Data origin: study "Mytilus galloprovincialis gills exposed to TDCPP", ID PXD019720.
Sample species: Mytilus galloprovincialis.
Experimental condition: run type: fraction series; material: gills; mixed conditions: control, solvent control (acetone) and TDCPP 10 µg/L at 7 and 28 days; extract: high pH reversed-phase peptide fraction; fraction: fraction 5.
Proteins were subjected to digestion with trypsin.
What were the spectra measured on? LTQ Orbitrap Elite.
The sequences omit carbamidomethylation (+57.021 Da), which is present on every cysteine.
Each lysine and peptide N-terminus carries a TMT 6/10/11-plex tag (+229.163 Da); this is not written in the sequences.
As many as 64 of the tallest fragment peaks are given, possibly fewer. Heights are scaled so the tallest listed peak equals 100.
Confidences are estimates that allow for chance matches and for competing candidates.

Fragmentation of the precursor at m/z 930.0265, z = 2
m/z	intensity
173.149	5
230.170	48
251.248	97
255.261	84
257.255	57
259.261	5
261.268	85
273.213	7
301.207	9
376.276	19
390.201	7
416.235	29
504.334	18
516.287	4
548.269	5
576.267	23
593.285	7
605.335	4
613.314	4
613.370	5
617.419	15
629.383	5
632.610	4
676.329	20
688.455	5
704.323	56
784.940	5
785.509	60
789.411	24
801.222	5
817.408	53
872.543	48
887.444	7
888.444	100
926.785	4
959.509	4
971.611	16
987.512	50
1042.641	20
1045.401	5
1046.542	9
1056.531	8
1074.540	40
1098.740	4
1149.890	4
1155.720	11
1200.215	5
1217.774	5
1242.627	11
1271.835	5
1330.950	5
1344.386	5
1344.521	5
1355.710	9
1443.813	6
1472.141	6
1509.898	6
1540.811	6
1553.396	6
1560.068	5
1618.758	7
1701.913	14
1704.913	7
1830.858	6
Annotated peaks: 376.276 = y1 +K, 504.334 = y2 +Q, 617.419 = y3 +I, 688.455 = y4 +A, 785.509 = y5 +P, 872.543 = y6 +S, 971.611 = y7 +V, 1042.641 = y8 +A, 1155.720 = y9 +L, 1443.813 = y11 +CQ, 301.207 = b1 +A, 416.235 = b2 +D, 576.267 = b3 +C, 704.323 = b4 +Q, 817.408 = b5 +L, 888.444 = b6 +A, 987.512 = b7 +V, 1074.540 = b8 +S, 1242.627 = b10 +PA, 1355.710 = b11 +I, 1056.531 = b8-H2O, 273.213 = a1, 548.269 = a3, 676.329 = a4, 789.411 = a5, 1046.542 = a8, 230.170 = cleaved tag
Interpretation: ADCQLAVSPAIQK
Certainty: confident, 99%
Could also be: none
Mods: only the fixed ones | Formula: C75[13C]8H141N19[15N]2O24S | Explained intensity: 59% | Bonds covered: 12 of 12 | Protein match: Cilia- and flagella-associated protein 161 (MGAL_10B009340, A0A8B6F3H7) | Residues: 91-103 | Order not shown by the fragments: none